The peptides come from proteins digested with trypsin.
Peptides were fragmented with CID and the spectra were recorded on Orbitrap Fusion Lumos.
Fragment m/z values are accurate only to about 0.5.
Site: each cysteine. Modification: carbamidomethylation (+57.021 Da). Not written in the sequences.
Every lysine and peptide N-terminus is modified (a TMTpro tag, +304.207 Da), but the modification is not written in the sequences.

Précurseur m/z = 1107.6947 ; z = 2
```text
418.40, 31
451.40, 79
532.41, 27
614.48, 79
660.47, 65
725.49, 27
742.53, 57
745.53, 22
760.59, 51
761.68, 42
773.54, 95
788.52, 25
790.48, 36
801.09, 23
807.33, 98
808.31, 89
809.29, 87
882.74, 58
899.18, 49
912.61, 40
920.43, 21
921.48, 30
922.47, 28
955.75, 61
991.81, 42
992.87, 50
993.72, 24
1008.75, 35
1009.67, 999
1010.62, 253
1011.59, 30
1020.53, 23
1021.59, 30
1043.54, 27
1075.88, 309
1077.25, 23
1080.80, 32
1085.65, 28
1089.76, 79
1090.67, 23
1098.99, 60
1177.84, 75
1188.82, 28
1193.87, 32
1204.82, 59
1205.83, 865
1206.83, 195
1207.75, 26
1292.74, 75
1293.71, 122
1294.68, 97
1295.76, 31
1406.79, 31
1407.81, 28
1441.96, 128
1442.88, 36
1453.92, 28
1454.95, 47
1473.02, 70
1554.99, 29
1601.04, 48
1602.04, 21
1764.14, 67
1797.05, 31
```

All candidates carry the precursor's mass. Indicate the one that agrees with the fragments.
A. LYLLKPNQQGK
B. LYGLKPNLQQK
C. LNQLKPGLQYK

Chosen: C (LNQLKPGLQYK).

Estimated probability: 99%
Annotation: {"451.40": "y1", "614.48": "y2", "742.53": "y3", "912.61": "y5", "1009.67": "y6", "1441.96": "y7", "1554.99": "y8", "1797.05": "y10", "899.18": "y10++", "418.40": "b1", "532.41": "b2", "660.47": "b3", "773.54": "b4", "1205.83": "b5", "1473.02": "b8", "1601.04": "b9", "1764.14": "b10", "725.49": "y3-NH3", "1188.82": "b5-NH3", "1454.95": "b8-H2O", "745.53": "a4", "1177.84": "a5", "1010.62": "y6 isotope", "1206.83": "b5 isotope", "1442.88": "y7 isotope", "1602.04": "b9 isotope"}